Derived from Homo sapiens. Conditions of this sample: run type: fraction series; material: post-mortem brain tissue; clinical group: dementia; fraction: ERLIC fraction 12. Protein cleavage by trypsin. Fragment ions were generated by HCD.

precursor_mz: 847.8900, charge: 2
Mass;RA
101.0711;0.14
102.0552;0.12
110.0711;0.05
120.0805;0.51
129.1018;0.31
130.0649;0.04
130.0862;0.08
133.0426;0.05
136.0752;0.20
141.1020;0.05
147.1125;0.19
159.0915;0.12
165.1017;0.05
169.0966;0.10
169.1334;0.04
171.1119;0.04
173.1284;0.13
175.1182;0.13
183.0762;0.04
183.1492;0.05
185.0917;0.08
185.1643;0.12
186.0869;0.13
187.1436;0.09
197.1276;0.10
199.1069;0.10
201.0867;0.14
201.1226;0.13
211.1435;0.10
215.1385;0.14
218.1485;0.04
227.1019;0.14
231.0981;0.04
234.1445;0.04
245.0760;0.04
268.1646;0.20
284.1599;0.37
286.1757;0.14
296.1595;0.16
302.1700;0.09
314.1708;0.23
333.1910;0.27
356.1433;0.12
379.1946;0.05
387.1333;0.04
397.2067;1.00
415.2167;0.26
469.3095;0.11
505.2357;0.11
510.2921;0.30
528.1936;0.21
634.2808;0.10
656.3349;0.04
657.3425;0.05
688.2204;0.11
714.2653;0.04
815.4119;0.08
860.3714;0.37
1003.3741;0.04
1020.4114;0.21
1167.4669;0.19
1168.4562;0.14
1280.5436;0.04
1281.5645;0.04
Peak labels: y1 +K (147.1125) | y2 +W (333.1910) | y4 +GD (505.2357) | y5 +E (634.2808) | y7 +PE (860.3714) | y8 +C[Carbamidomethyl] (1020.4114) | y9 +F (1167.4669) | y10 +L (1280.5436) | b2 +[Acetyl]-AS (201.0867) | b3 +L (314.1708) | b4 +T (415.2167) | y1-H2O (129.1018) | y1-NH3 (130.0862) | y8-NH3 (1003.3741) | b2-H2O (183.0762) | b3-H2O (296.1595) | b4-H2O (397.2067) | b5-H2O (510.2921) | a3 (286.1757) | int SL-CO (173.1284) | int LT-CO (187.1436) | int LT-H2O (197.1276) | int PE-CO (199.1069) | int SL (201.1226) | int LT (215.1385) | int PE (227.1019) | int SLT-H2O (284.1599) | int SLT (302.1700) | int PEE (356.1433) | int C[Carbamidomethyl]PE (387.1333) | int PEEGD (528.1936) | int PEEGDW (714.2653) | imm. E (102.0552) | imm. F (120.0805) | imm. C(cam) (133.0426) | imm. W (159.0915)
Peptide: [Acetyl]-ASLTLFC[Carbamidomethyl]PEEGDWK
Conf.: 0.99
Elemental formula: C76H111N17O25S
Error: -0.2 ppm
Share of listed intensity explained: 74%
From protein: Microtubule-associated protein 1B (MAP1B, P46821)
Precursor neutral mass: 1693.765 Da
Residues the ladder does not order: A1-S2, P8-E9, G11-D12